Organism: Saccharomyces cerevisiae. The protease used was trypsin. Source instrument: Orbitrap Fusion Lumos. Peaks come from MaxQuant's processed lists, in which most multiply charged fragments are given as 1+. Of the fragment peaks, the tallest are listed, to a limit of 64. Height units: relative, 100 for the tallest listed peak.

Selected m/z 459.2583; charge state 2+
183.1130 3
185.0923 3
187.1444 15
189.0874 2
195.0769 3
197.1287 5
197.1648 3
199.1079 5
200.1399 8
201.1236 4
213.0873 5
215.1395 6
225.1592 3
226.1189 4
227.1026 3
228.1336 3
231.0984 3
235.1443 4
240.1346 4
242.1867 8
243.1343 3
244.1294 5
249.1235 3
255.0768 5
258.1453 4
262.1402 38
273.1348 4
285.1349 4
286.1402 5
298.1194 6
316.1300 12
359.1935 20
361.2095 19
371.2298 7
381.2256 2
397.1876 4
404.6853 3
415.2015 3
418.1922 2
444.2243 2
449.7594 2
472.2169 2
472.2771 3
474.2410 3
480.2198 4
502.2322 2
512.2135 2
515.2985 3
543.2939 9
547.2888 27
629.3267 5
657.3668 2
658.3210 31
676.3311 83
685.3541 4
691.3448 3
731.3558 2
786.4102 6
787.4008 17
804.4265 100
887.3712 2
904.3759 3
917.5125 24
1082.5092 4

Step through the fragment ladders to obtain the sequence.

The 2+ precursor ion, m/z 459.2583, has neutral mass 916.502 Da.

In the y series, reading runs from the C-terminus and begins at water plus a proton (19.018):
y2 262.1402: +243.1224 = a mass that would fit D + K, or R + S
y3 361.2095: +99.0693 = V
y4 547.2888: +186.0793 = W
y5 676.3311: +129.0423 = E
y6 804.4265: +128.0954 = K
The last y ion falls 113.08 short of MH+, which corresponds to L/I

b ladder, starting at 1.007 for a proton, read from the N-terminus:
b2 242.1867: +241.1794 = a mass that would fit K + L/I
b3 371.2298: +129.0431 = E

These steps get as far as LKEWV(243.1224 Da), leaving the gaps open. Each L may be isoleucine.

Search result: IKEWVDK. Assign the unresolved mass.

DK accounts for the 243.1224 gap (calc. 243.122).
Peptide mass: 916.502 Da (calculated).

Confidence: secure
Fragment matches: 225.1592 -> b2-NH3, 240.1346 -> internal KE-H2O, 242.1867 -> b2, 244.1294 -> y2-H2O, 258.1453 -> internal KE, 262.1402 -> y2, 298.1194 -> internal EW-H2O, 316.1300 -> internal EW, 361.2095 -> y3, 371.2298 -> b3, 397.1876 -> internal EWV-H2O, 415.2015 -> internal EWV, 444.2243 -> internal KEW, 543.2939 -> internal KEWV, 547.2888 -> y4, 658.3210 -> y5-H2O, 676.3311 -> y5, 786.4102 -> y6-H2O, 787.4008 -> y6-NH3, 804.4265 -> y6, 917.5125 -> p